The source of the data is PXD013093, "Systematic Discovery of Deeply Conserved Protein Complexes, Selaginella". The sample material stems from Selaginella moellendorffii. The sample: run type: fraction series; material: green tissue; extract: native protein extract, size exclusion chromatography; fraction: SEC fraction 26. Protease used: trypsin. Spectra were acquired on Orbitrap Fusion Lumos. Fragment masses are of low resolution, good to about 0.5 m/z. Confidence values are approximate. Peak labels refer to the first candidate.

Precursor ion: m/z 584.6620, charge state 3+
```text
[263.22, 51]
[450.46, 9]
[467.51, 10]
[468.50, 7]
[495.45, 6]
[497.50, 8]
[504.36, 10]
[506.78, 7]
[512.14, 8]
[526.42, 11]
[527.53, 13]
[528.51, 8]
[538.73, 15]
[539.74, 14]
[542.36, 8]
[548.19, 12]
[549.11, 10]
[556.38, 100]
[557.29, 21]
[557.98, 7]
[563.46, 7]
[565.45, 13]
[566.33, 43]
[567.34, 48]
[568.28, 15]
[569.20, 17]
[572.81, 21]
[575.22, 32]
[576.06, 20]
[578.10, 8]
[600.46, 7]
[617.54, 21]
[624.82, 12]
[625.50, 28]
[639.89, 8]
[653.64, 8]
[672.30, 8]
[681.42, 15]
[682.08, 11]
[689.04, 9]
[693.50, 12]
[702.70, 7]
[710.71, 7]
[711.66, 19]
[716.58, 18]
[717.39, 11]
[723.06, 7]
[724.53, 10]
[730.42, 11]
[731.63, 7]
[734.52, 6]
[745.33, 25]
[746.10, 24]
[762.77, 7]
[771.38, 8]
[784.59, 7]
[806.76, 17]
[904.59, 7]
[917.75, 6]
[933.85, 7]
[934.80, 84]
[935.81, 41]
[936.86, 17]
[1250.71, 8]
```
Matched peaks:
263.22	y2
504.36	y4
617.54	y5
730.42	y6
556.38	b6
512.14	b11^2+
624.82	b13^2+
681.42	b14^2+
600.46	y5-NH3
557.29	b6 13C
Best candidate: AAQDGIPLAGQILLQPF
Conf.: 0.90
Could also be: none close
Modifications: none
Precursor error: +1.4 ppm
Backbone bonds with an ion: 6 of 16
Specificity: one end was not made by the enzyme
Residues whose order the peaks leave open: A1-I6, P7-Q11, P16-F17